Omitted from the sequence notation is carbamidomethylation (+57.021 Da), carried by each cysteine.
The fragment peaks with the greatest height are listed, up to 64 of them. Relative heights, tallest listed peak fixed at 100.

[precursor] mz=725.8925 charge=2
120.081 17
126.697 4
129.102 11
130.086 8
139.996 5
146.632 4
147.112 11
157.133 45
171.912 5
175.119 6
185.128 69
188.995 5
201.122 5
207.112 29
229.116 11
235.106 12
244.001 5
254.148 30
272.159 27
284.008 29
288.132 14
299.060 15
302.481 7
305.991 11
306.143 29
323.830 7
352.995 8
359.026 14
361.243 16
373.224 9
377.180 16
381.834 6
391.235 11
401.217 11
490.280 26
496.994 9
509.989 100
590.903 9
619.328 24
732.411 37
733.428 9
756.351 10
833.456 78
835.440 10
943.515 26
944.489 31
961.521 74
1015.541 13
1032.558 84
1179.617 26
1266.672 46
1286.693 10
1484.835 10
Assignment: LASFAQTLQ(deam)ETLK (almost certain)
Calculated monoisotopic mass: 1449.7715 Da
Mass error: -0.7 ppm
Source protein: Endonuclease/exonuclease/phosphatase family domain-containing protein 1 (EEPD1, Q7L9B9)
Protein positions: 426-438
Precursor neutral mass: 1449.770 Da
Order taken from the database: L1-A2, T11-L12
Explained peaks: 147.112 (y1); 361.243 (y3); 490.280 (y4); 619.328 (y5); 732.411 (y6); 833.456 (y7); 961.521 (y8); 1032.558 (y9); 1179.617 (y10); 1266.672 (y11); 185.128 (b2); 272.159 (b3); 129.102 (y1-H2O); 130.086 (y1-NH3); 943.515 (y8-H2O); 1015.541 (y9-NH3); 254.148 (b3-H2O); 401.217 (b4-H2O); 944.489 (b9-NH3); 157.133 (a2); 207.112 (SF-CO internal); 235.106 (SF internal); 288.132 (ASF-H2O internal); 306.143 (ASF internal); 377.180 (ASFA internal); 120.081 (immonium F)

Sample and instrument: Sample species: Homo sapiens. The proteins had been digested by trypsin. The spectra were recorded with HCD fragmentation.